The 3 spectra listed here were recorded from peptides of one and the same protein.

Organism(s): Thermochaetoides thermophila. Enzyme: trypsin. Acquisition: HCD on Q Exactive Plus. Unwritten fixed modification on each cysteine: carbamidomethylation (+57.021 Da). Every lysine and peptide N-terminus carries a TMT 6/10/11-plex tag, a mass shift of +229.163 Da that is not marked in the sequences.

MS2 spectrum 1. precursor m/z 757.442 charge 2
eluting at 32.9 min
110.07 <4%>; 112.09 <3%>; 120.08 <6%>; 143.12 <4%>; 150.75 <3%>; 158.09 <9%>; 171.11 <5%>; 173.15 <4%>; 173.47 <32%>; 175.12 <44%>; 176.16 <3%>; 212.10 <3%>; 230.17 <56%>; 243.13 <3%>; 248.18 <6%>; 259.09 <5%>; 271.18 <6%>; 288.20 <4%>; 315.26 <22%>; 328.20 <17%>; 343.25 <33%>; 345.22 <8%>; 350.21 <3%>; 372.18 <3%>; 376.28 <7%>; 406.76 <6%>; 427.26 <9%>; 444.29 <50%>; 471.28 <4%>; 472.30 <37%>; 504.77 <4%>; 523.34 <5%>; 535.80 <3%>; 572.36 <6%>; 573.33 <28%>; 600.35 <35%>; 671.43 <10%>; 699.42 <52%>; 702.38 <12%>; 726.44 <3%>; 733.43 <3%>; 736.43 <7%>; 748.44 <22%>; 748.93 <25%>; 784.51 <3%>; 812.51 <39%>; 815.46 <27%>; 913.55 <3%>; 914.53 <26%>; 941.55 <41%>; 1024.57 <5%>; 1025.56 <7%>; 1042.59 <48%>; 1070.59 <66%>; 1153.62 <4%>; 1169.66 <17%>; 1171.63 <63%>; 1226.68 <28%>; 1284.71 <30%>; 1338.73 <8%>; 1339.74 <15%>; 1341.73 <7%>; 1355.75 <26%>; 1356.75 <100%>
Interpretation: LEQVIEEVGLR
Probability: 0.99
Marked peaks:
110.07 <4%> <n/a>; 112.09 <3%> <imm. R-NH3>; 120.08 <6%> <n/a>; 143.12 <4%> <internal GL-CO>; 150.75 <3%> <n/a>; 158.09 <9%> <y1-NH3>; 171.11 <5%> <internal GL>; 173.15 <4%> <n/a>; 173.47 <32%> <n/a>; 175.12 <44%> <y1>; 176.16 <3%> <n/a>; 212.10 <3%> <n/a>; 230.17 <56%> <whole tag>; 243.13 <3%> <internal IE>; 248.18 <6%> <n/a>; 259.09 <5%> <internal EE>; 271.18 <6%> <y2-NH3>; 288.20 <4%> <y2>; 315.26 <22%> <a1>; 328.20 <17%> <y3-NH3>; 343.25 <33%> <b1>; 345.22 <8%> <y3>; 350.21 <3%> <n/a>; 372.18 <3%> <internal IEE>; 376.28 <7%> <n/a>; 406.76 <6%> <n/a>; 427.26 <9%> <y4-NH3>; 444.29 <50%> <y4>; 471.28 <4%> <n/a>; 472.30 <37%> <b2>; 504.77 <4%> <n/a>; 523.34 <5%> <n/a>; 535.80 <3%> <n/a>; 572.36 <6%> <a3>; 573.33 <28%> <y5>; 600.35 <35%> <b3>; 671.43 <10%> <a4>; 699.42 <52%> <b4>; 702.38 <12%> <y6>; 726.44 <3%> <n/a>; 733.43 <3%> <n/a>; 736.43 <7%> <n/a>; 748.44 <22%> <precursor-H2O^2+>; 748.93 <25%> <precursor-NH3^2+>; 784.51 <3%> <a5>; 812.51 <39%> <b5>; 815.46 <27%> <y7>; 913.55 <3%> <a6>; 914.53 <26%> <y8>; 941.55 <41%> <b6>; 1024.57 <5%> <y9-H2O>; 1025.56 <7%> <y9-NH3>; 1042.59 <48%> <y9>; 1070.59 <66%> <b7>; 1153.62 <4%> <y10-H2O>; 1169.66 <17%> <b8>; 1171.63 <63%> <y10>; 1226.68 <28%> <b9>; 1284.71 <30%> <n/a>; 1338.73 <8%> <n/a>; 1339.74 <15%> <n/a>; 1341.73 <7%> <n/a>; 1355.75 <26%> <n/a>; 1356.75 <100%> <n/a>

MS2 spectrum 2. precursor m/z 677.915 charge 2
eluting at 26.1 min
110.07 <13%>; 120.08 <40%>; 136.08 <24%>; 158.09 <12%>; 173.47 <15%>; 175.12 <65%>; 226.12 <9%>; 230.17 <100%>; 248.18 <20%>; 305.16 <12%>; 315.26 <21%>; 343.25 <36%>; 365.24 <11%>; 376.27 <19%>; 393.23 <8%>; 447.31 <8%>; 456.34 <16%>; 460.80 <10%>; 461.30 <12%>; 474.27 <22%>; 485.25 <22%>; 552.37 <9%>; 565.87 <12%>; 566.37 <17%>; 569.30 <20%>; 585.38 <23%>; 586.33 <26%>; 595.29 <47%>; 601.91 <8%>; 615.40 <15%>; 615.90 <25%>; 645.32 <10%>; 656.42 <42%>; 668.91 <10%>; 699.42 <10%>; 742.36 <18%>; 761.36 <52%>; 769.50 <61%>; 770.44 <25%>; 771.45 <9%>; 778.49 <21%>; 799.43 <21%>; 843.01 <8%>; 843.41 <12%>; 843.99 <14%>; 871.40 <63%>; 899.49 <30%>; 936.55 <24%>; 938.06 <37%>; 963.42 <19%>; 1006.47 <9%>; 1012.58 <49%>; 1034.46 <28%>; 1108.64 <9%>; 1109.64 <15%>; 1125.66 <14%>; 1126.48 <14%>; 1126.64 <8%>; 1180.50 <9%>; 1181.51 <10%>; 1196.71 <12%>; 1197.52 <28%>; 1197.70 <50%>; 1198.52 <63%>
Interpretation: LLEAIPQSVR
Probability: 0.99
Marked peaks:
110.07 <13%> <n/a>; 120.08 <40%> <n/a>; 136.08 <24%> <n/a>; 158.09 <12%> <y1-NH3>; 173.47 <15%> <n/a>; 175.12 <65%> <y1>; 226.12 <9%> <n/a>; 230.17 <100%> <whole tag>; 248.18 <20%> <n/a>; 305.16 <12%> <n/a>; 315.26 <21%> <a1>; 343.25 <36%> <b1>; 365.24 <11%> <n/a>; 376.27 <19%> <n/a>; 393.23 <8%> <n/a>; 447.31 <8%> <n/a>; 456.34 <16%> <b2>; 460.80 <10%> <n/a>; 461.30 <12%> <n/a>; 474.27 <22%> <n/a>; 485.25 <22%> <n/a>; 552.37 <9%> <n/a>; 565.87 <12%> <n/a>; 566.37 <17%> <n/a>; 569.30 <20%> <y5-NH3>; 585.38 <23%> <b3>; 586.33 <26%> <y5>; 595.29 <47%> <n/a>; 601.91 <8%> <n/a>; 615.40 <15%> <n/a>; 615.90 <25%> <n/a>; 645.32 <10%> <n/a>; 656.42 <42%> <b4>; 668.91 <10%> <precursor-H2O^2+>; 699.42 <10%> <y6>; 742.36 <18%> <n/a>; 761.36 <52%> <n/a>; 769.50 <61%> <b5>; 770.44 <25%> <n/a>; 771.45 <9%> <n/a>; 778.49 <21%> <n/a>; 799.43 <21%> <n/a>; 843.01 <8%> <n/a>; 843.41 <12%> <n/a>; 843.99 <14%> <n/a>; 871.40 <63%> <n/a>; 899.49 <30%> <y8>; 936.55 <24%> <n/a>; 938.06 <37%> <n/a>; 963.42 <19%> <n/a>; 1006.47 <9%> <n/a>; 1012.58 <49%> <y9>; 1034.46 <28%> <n/a>; 1108.64 <9%> <n/a>; 1109.64 <15%> <n/a>; 1125.66 <14%> <n/a>; 1126.48 <14%> <n/a>; 1126.64 <8%> <n/a>; 1180.50 <9%> <n/a>; 1181.51 <10%> <n/a>; 1196.71 <12%> <n/a>; 1197.52 <28%> <n/a>; 1197.70 <50%> <n/a>; 1198.52 <63%> <n/a>
Further peaks fit a co-eluting peptide: YSDFEYFR (2+, m/z 678.33): 485.25: y3; 595.29: b3; 742.36: b4; 761.36: y5; 871.40: b5; 963.42: y7; 1034.46: b6

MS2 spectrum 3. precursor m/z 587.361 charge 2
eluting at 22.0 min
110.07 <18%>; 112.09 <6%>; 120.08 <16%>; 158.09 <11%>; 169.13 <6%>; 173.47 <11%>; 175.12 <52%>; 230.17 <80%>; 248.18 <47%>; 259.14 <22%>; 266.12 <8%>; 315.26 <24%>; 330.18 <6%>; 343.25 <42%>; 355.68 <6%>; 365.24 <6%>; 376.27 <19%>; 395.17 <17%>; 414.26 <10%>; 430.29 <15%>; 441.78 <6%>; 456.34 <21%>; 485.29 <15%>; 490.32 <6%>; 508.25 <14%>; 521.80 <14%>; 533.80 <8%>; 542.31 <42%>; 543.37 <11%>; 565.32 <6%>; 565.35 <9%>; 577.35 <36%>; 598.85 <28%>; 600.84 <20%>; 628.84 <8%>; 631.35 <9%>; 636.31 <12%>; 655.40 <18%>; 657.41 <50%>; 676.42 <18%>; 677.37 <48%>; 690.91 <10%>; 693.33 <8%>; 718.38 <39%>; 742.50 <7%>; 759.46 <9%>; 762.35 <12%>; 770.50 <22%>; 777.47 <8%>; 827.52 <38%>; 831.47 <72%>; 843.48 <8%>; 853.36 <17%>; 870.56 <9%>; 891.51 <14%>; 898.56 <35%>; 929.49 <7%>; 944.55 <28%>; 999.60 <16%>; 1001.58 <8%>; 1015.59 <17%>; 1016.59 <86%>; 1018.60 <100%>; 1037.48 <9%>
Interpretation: LLSNLGATR
Probability: 0.99
Marked peaks:
110.07 <18%> <n/a>; 112.09 <6%> <imm. R-NH3>; 120.08 <16%> <n/a>; 158.09 <11%> <y1-NH3>; 169.13 <6%> <n/a>; 173.47 <11%> <n/a>; 175.12 <52%> <y1>; 230.17 <80%> <whole tag>; 248.18 <47%> <n/a>; 259.14 <22%> <y2-NH3>; 266.12 <8%> <n/a>; 315.26 <24%> <a1>; 330.18 <6%> <y3-NH3>; 343.25 <42%> <b1>; 355.68 <6%> <n/a>; 365.24 <6%> <n/a>; 376.27 <19%> <n/a>; 395.17 <17%> <n/a>; 414.26 <10%> <n/a>; 430.29 <15%> <n/a>; 441.78 <6%> <n/a>; 456.34 <21%> <b2>; 485.29 <15%> <n/a>; 490.32 <6%> <n/a>; 508.25 <14%> <n/a>; 521.80 <14%> <n/a>; 533.80 <8%> <n/a>; 542.31 <42%> <n/a>; 543.37 <11%> <b3>; 565.32 <6%> <n/a>; 565.35 <9%> <n/a>; 577.35 <36%> <n/a>; 598.85 <28%> <n/a>; 600.84 <20%> <n/a>; 628.84 <8%> <n/a>; 631.35 <9%> <y6>; 636.31 <12%> <n/a>; 655.40 <18%> <n/a>; 657.41 <50%> <b4>; 676.42 <18%> <n/a>; 677.37 <48%> <n/a>; 690.91 <10%> <n/a>; 693.33 <8%> <n/a>; 718.38 <39%> <y7>; 742.50 <7%> <a5>; 759.46 <9%> <n/a>; 762.35 <12%> <n/a>; 770.50 <22%> <b5>; 777.47 <8%> <n/a>; 827.52 <38%> <b6>; 831.47 <72%> <y8>; 843.48 <8%> <n/a>; 853.36 <17%> <n/a>; 870.56 <9%> <a7>; 891.51 <14%> <n/a>; 898.56 <35%> <b7>; 929.49 <7%> <n/a>; 944.55 <28%> <n/a>; 999.60 <16%> <b8>; 1001.58 <8%> <n/a>; 1015.59 <17%> <n/a>; 1016.59 <86%> <n/a>; 1018.60 <100%> <n/a>; 1037.48 <9%> <n/a>

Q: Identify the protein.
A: Sulfite reductase [NADPH] subunit beta (CTHT_0039450, G0S4A2, Chaetomium thermophilum).